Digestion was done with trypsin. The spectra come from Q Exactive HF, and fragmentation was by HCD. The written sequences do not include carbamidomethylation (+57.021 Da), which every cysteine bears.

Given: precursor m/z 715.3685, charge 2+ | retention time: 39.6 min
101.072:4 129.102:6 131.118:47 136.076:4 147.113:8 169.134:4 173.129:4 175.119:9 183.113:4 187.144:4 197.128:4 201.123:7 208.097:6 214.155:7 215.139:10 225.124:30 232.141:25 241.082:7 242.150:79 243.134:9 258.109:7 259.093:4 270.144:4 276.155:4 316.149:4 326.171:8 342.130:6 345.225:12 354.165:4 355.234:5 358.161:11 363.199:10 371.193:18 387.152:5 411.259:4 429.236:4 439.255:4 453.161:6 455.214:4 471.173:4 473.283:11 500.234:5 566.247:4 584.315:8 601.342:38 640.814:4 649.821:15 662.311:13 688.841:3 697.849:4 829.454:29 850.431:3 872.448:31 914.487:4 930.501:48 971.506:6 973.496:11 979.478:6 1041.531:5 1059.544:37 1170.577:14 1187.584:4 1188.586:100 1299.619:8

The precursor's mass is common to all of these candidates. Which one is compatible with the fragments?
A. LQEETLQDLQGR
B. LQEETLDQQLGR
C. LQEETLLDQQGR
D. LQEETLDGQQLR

Final answer: B, LQEETLDQQLGR. Matching the b and y ions to the spectrum gives 10 for A, 12 for B, 9 for C and 9 for D.

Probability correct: 0.99
Interpreted peaks:
immonium Q 101.072
y1 175.119
internal-TL-CO 187.144
internal-TL-H2O 197.128
a2 214.155
internal-TL 215.139
b2-NH3 225.124
y2 232.141
internal-EE-H2O 241.082
b2 242.150
internal-QE 258.109
internal-EE 259.093
y3 345.225
b3-NH3 354.165
b3 371.193
internal-QEE 387.152
y4 473.283
b4 500.234
y5-NH3 584.315
y5 601.342
y11-H2O++ 649.821
y7 829.454
y8 930.501
y9-H2O 1041.531
y9 1059.544
y10-H2O 1170.577
y10 1188.586
y11-NH3 1299.619
Further peaks fit a co-eluting peptide: IEDVTPIPSDSTR [z=2] - b2 243.134, b3 358.161, y3 363.199, y6 662.311, y8 872.448, y9 973.496, y11 1187.584